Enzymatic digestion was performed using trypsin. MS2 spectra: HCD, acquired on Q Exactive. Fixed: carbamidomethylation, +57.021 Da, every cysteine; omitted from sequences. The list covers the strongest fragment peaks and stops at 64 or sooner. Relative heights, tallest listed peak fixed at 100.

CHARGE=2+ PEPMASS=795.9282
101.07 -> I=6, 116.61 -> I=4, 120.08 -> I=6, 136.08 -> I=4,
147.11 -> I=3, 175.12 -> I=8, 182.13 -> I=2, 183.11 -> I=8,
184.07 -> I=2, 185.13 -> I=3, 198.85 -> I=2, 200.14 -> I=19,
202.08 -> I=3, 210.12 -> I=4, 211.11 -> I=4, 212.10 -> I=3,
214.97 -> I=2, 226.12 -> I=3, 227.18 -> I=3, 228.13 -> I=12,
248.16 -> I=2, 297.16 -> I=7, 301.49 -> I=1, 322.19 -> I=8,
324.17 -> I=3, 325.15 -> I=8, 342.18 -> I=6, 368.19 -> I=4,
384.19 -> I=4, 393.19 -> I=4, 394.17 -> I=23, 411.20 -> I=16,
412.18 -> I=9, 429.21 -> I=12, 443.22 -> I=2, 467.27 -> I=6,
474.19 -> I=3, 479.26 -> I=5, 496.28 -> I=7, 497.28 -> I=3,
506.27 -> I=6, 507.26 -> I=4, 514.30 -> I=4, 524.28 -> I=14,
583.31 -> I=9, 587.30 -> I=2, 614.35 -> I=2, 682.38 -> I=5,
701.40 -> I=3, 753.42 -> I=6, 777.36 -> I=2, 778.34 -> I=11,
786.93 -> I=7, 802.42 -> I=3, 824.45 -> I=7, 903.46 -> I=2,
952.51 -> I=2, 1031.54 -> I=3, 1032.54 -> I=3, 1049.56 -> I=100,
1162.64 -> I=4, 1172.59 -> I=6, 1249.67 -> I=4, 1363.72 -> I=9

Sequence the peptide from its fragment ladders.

The uncharged mass of the precursor at m/z 795.9282 (2+) is 1589.842 Da.

y series, read from the C-terminus, beginning at water plus a proton (19.018):
y1 147.11: +128.09 = K
y2 248.16: +101.05 = T
y4 496.28: +248.12 = a mass that would fit F + T
y5 583.31: +87.03 = S
y6 682.38: +99.07 = V
y7 753.42: +71.04 = A
y8 824.45: +71.03 = A
y9 952.51: +128.06 = Q
y10 1049.56: +97.05 = P
y11 1162.64: +113.08 = L/I
y12 1249.67: +87.03 = S
y13 1363.72: +114.05 = N
Interval from the last y ion to the full peptide (MH+): 227.13 = a mass that would fit A + R, or L/I + N, or Q + V

Reading the b ions from the N-terminus, with a proton (1.007) as the start:
b2 228.13: +227.12 = a mass that would fit A + R, or L/I + N, or Q + V
b3 342.18: +114.05 = N
b4 429.21: +87.03 = S

Putting the steps together: [227.12 Da]NSLPQAAVS[248.12 Da]TK. This is not a full sequence. I and L are not distinguished.

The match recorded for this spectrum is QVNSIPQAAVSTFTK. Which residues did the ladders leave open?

The gap of 227.12 is QV, calculated 227.127.
The gap of 248.12 is TF, calculated 248.116.
Calculated mass 1589.841 Da; observed 1589.842 Da.

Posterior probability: 0.99
Peak labels:
147.11 y1
248.16 y2
496.28 y4
583.31 y5
682.38 y6
753.42 y7
824.45 y8
952.51 y9
1049.56 y10
1162.64 y11
1249.67 y12
1363.72 y13
228.13 b2
342.18 b3
429.21 b4
1032.54 y10-NH3
210.12 b2-H2O
211.11 b2-NH3
324.17 b3-H2O
325.15 b3-NH3
411.20 b4-H2O
412.18 b4-NH3
524.28 b5-H2O
101.07 a1
200.14 a2
786.93 precursor-H2O++
184.07 internal-NS-H2O
202.08 internal-NS
226.12 internal-PQ
297.16 internal-PQA
368.19 internal-PQAA
467.27 internal-PQAAV
120.08 imm. F